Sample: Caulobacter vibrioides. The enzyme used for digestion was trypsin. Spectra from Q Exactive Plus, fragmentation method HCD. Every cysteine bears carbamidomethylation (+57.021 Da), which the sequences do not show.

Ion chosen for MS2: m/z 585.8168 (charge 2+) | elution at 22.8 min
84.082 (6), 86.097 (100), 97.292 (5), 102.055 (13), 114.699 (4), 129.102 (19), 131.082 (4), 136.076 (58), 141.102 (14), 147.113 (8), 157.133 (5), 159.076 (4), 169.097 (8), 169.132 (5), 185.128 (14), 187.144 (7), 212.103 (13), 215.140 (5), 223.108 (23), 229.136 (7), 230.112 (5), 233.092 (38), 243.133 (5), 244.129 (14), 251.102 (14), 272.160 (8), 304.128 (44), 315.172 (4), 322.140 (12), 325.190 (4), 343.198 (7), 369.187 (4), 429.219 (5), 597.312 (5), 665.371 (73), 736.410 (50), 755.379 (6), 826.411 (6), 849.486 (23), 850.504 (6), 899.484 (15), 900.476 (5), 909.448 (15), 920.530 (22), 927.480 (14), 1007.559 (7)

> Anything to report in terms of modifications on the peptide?
No, nothing to report.

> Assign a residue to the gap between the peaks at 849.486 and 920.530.
The difference is 71.044, which corresponds to alanine (A), residue mass 71.037.

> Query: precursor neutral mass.
Result 1169.619 Da; calc: (m/z − 1.00728) × 2.

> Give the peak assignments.
244.129 (y3) | 665.371 (y7) | 736.410 (y8) | 849.486 (y9) | 920.530 (y10) | 1007.559 (y11) | 251.102 (b2) | 322.140 (b3) | 233.092 (b2-18) | 304.128 (b3-18) | 223.108 (a2) | 131.082 (int SA-28) | 141.102 (int AP-28) | 157.133 (int AL-28) | 159.076 (int SA) | 169.097 (int AP) | 185.128 (int AL) | 272.160 (int SAL) | 343.198 (int SALA) | 86.097 (L/I immonium) | 136.076 (Y immonium)

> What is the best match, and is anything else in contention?
YSALAPRPAPGA [confident, 99%]

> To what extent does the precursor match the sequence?
Theoretical m/z = 585.8169, thus error = -0.2 ppm.

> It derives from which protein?
Translation initiation factor IF-2 (infB, Q9AC25), residues 296 to 307.

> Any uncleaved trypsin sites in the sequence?
It has none.